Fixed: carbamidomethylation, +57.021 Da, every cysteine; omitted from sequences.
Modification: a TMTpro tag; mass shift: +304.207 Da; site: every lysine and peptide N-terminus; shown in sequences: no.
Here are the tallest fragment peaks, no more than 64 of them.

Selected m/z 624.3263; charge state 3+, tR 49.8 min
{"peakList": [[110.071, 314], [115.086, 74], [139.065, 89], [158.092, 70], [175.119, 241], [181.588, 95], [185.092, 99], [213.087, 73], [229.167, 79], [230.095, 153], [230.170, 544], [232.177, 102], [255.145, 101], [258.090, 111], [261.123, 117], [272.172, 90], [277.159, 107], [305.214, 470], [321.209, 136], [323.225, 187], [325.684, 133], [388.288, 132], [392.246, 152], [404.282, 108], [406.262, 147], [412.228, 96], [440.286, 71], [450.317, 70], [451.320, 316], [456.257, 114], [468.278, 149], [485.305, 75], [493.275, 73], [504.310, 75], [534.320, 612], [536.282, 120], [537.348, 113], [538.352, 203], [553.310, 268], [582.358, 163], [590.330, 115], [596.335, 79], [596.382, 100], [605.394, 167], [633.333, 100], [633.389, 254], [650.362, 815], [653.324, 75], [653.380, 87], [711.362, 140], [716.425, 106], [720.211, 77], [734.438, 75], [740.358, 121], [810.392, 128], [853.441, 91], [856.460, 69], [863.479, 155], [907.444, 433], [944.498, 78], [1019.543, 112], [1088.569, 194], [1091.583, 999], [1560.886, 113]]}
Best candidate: TQVTETPCPPPSPR (0.99)
Calculated mass: 1869.9579 Da; Precursor error: -0.5 ppm; Share of listed intensity explained: 42%; Bonds covered: 12 of 13; Order taken from the database: P11-S12
Fragment assignments: y1 175.119, y2 272.172, y4 456.257, y5 553.310, y5^2 277.159, y6 650.362, y6^2 325.684, y7 810.392, y8 907.444, b1 406.262, b2 534.320, b3 633.389, b4 734.438, b5 863.479, y1-NH3 158.092, y2-NH3 255.145, y5-NH3 536.282, y6-NH3 633.333, b4-H2O 716.425, a3 605.394, tag ion 305.214

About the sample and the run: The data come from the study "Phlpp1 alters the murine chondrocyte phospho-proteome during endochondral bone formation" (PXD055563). Source species: Mus musculus. Experimental condition: material: chondrocytes; extract: total protein (unenriched); fraction: 06. Proteolysis was carried out with trypsin. The spectra were recorded on Orbitrap Fusion Lumos.